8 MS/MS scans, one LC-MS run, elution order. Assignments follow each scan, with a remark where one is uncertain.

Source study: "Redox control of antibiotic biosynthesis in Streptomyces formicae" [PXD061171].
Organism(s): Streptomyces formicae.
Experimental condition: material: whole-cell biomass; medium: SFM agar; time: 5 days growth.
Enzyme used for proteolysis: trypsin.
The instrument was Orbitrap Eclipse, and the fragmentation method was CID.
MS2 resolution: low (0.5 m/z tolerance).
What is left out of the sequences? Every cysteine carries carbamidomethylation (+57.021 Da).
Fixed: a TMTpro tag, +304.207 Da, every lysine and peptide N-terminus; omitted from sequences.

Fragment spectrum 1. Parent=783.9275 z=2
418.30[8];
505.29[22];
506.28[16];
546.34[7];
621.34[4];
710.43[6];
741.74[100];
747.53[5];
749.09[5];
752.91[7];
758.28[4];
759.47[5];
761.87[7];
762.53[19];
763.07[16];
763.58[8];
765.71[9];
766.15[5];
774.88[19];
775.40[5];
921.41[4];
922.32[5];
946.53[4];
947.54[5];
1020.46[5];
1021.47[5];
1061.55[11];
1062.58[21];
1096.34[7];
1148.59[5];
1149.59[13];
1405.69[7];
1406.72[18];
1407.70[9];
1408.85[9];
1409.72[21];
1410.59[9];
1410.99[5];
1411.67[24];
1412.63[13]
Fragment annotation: 505.29 -> y5; 921.41 -> y9; 1020.46 -> y10 +V; 1148.59 -> y11 +Q; 418.30 -> b1 +L; 546.34 -> b2 +Q; 946.53 -> b6; 1061.55 -> b7 +D
Proposed peptide: LQVTAEDATGTR via the M+1 peak - strong
Modifications: only the fixed ones
Share of listed intensity explained: 14%
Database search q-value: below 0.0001

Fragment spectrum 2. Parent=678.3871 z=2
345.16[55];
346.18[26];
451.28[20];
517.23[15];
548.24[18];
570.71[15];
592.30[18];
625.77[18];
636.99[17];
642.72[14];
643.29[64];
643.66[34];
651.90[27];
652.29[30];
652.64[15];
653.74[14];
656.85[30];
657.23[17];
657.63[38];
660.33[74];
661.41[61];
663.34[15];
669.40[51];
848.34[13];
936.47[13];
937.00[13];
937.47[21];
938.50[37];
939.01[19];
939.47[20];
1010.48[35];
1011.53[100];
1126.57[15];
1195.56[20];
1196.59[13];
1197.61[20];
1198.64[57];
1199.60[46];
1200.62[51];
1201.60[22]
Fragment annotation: no assignments
Proposed peptide: unidentified

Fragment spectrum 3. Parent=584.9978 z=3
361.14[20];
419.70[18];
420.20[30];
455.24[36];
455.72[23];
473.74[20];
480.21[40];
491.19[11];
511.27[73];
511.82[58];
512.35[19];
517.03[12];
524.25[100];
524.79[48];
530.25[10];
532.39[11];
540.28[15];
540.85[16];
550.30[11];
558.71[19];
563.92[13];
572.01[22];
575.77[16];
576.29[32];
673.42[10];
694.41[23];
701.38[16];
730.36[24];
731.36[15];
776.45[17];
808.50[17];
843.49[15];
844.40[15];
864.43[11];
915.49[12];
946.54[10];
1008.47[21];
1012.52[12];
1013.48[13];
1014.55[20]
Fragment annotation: 673.42 -> y7; 730.36 -> y8 +G; 843.49 -> y9 +L; 420.20 -> b1 +D; 491.19 -> b2 +A; 701.38 -> b4 +PL; 419.70 -> b5 2+ +H; 455.24 -> b6 2+ +A; 511.82 -> b7 2+ +L; 540.28 -> b8 2+ +G; 576.29 -> b9 2+ +A; 731.36 -> y8 isotope
Proposed peptide: DAPLHALGAAADAVR via the M+1 peak - very strong
Modifications: only the fixed ones
Share of listed intensity explained: 30%
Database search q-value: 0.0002

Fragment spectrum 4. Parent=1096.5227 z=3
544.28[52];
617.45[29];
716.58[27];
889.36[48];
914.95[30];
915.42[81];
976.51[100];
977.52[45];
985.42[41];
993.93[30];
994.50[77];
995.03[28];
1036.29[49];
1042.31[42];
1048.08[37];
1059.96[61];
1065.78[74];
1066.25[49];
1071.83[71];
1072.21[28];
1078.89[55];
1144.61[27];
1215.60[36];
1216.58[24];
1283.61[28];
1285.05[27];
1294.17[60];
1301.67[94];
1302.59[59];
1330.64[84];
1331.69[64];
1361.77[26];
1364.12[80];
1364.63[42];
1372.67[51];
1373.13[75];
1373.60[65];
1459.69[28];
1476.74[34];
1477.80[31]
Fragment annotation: 544.28 -> y7; 1301.67 -> y15; 1459.69 -> y17 +GT; 617.45 -> b4; 889.36 -> b7 +NAS; 976.51 -> b8 +S; 1144.61 -> b10 +PA; 1215.60 -> b11 +A; 1330.64 -> b12 +D; 915.42 -> b16 2+; 993.93 -> b18 2+ +GT; 1042.31 -> b19 2+ +P; 1373.13 -> b26 2+; 1283.61 -> y15-H2O; 1285.05 -> b24-H2O 2+ or b24-NH3 2+; 977.52 -> b8 isotope; 1216.58 -> b11 isotope; 1302.59 -> y15 isotope; 1331.69 -> b12 isotope
Proposed peptide: SGAPNASSPAADPWNTGTPATSGWGTPGTAAAG - strong
Modifications: only the fixed ones
Share of listed intensity explained: 49%
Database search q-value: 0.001
Cleavage: one end was not made by the enzyme

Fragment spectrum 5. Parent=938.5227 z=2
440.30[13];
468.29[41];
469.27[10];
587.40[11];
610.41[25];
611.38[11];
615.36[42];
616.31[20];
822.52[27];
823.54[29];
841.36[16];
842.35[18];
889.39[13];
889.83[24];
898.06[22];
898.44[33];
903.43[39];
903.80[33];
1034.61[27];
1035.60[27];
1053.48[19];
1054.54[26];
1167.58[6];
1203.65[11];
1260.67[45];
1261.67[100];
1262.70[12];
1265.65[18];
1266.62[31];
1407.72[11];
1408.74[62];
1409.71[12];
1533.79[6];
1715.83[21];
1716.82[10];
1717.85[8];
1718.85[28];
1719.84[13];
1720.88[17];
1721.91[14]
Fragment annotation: 610.41 -> y6; 822.52 -> y8 +LV; 1034.61 -> y10 +PD; 1260.67 -> y12 +PE; 1407.72 -> y13 +F; 468.29 -> b1 +Y; 615.36 -> b2 +F; 841.36 -> b4 +PE; 1053.48 -> b6 +PD; 1265.65 -> b8 +LV; 823.54 -> b4-H2O; 440.30 -> a1; 587.40 -> a2; 469.27 -> b1 isotope; 611.38 -> y6 isotope; 616.31 -> b2 isotope
Proposed peptide: YFPEPDLVPVAPAR via the M+1 peak - strong
Modifications: only the fixed ones
Share of listed intensity explained: 38%
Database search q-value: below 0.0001

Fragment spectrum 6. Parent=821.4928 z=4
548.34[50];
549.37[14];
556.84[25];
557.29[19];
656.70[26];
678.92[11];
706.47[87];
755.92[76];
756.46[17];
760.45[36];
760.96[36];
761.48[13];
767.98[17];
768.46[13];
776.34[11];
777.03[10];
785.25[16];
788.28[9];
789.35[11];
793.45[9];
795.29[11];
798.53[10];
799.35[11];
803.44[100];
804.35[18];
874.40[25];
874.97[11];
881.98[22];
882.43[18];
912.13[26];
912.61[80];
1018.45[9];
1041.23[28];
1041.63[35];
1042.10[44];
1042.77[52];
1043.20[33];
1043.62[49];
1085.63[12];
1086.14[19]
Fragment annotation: 548.34 -> y2 +PK; 767.98 -> y9 2+; 881.98 -> y11 2+ +PM; 556.84 -> b4 2+; 678.92 -> b6 2+ +PF; 760.45 -> b7 2+ +Y; 874.97 -> b9 2+ +PM; 549.37 -> y2 isotope
Proposed peptide: LVYKPFYPMPSAALKDPK via the M+1 peak - moderate

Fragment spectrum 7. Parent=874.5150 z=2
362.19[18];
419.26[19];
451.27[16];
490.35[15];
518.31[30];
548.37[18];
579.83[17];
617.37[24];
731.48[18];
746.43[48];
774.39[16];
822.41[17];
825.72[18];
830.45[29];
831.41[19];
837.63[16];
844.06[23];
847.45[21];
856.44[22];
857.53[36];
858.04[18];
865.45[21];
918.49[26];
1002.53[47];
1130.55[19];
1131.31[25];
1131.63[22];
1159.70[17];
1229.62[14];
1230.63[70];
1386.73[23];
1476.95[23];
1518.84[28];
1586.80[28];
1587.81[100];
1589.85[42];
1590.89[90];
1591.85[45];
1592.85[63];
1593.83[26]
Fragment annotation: 1130.55 -> y11; 362.19 -> b1 +G; 419.26 -> b2 +G; 617.37 -> b4 +VV; 731.48 -> b5 +N; 830.45 -> b6 +V; 490.35 -> a3; 518.31 -> y4 or b3; 1229.62 -> y12 or b11; 831.41 -> b6 isotope
Proposed peptide: GGVVNVASVAAFVPR via the M+1 peak - moderate

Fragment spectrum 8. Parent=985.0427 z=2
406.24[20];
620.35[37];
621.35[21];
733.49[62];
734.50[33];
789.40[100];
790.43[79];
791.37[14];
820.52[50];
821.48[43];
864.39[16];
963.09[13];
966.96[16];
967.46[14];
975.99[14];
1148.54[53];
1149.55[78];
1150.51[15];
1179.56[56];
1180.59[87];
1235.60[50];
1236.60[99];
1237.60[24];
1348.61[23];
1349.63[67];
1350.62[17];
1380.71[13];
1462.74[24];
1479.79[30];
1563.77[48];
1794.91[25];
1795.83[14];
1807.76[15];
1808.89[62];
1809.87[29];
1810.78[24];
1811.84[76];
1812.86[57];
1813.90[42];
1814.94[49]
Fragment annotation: 789.40 -> y6; 1148.54 -> y9 +PFD; 1235.60 -> y10 +S; 1348.61 -> y11 +L; 406.24 -> b1 +T; 620.35 -> b3 +TL; 733.49 -> b4 +L; 820.52 -> b5 +S; 1179.56 -> b8 +PFD; 734.50 -> b4 isotope
Proposed peptide: TTLLSPFDSLVWER via the M+1 peak - strong
Modifications: only the fixed ones
Share of listed intensity explained: 30%
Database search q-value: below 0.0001